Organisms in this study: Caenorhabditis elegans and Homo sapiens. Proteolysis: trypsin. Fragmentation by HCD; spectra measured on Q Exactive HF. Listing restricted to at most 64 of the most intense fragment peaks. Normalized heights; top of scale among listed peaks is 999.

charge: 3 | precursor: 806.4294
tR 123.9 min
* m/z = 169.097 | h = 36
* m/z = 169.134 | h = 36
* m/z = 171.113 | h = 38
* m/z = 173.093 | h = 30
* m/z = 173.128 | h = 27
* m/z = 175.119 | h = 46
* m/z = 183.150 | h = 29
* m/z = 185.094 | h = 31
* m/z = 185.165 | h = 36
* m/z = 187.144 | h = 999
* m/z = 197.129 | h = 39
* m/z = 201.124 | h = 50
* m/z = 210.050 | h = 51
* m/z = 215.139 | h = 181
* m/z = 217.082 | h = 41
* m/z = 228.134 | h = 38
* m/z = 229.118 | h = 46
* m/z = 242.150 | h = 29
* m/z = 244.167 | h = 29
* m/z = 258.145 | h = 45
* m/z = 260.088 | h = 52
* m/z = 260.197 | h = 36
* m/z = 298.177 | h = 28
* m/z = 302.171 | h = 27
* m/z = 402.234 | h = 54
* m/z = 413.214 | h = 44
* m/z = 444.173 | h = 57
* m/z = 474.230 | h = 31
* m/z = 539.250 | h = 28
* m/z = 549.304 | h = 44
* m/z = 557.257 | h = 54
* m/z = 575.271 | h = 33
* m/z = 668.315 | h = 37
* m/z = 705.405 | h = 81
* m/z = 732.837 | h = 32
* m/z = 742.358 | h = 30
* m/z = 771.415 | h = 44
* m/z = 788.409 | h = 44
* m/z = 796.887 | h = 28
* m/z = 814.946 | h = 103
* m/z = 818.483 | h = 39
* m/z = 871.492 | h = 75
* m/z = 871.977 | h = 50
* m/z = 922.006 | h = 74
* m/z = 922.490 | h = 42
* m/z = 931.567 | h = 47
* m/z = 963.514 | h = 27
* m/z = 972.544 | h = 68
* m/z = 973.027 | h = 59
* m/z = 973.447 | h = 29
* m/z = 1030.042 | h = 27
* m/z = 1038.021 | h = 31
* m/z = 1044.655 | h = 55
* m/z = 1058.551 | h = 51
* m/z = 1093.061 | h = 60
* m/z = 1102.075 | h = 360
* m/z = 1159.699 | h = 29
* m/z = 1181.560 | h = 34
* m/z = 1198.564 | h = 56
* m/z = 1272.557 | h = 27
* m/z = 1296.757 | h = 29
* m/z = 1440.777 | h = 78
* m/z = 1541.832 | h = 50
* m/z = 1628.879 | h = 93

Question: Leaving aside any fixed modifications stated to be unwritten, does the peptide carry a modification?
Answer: No.

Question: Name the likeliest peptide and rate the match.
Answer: TISGDTTLSTGSHDLLIRFPTGK (prob. 99%)

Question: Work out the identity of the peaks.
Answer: 402.234 is y(4) | 549.304 is y(5) | 705.405 is y(6) | 818.483 is y(7) | 931.567 is y(8) | 1044.655 is y(9) | 1159.699 is y(10) | 1296.757 is y(11) | 1440.777 is y(13) | 1541.832 is y(14) | 771.415 is y(14)²⁺ | 1628.879 is y(15) | 814.946 is y(15)²⁺ | 871.492 is y(16)²⁺ | 922.006 is y(17)²⁺ | 972.544 is y(18)²⁺ | 1030.042 is y(19)²⁺ | 1058.551 is y(20)²⁺ | 1102.075 is y(21)²⁺ | 215.139 is b(2) | 302.171 is b(3) | 575.271 is b(6) | 963.514 is y(18)-H2O²⁺ | 1093.061 is y(21)-H2O²⁺ | 197.129 is b(2)-H2O | 557.257 is b(6)-H2O | 187.144 is a(2) | 173.128 is internal-IS-CO | 201.124 is internal-IS | 217.082 is internal-DT | 229.118 is internal-DL | 258.145 is internal-ISG | 260.088 is internal-SGD

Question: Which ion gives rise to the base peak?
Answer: m/z: 187.144 | Ion: a(2) | Description: the first 2 residues (TI), charge 1+, minus CO

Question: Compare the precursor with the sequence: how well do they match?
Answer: The calculated m/z comes out at 806.4272, for an error of +2.7 ppm.

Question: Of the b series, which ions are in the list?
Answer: b2, b3 and b6.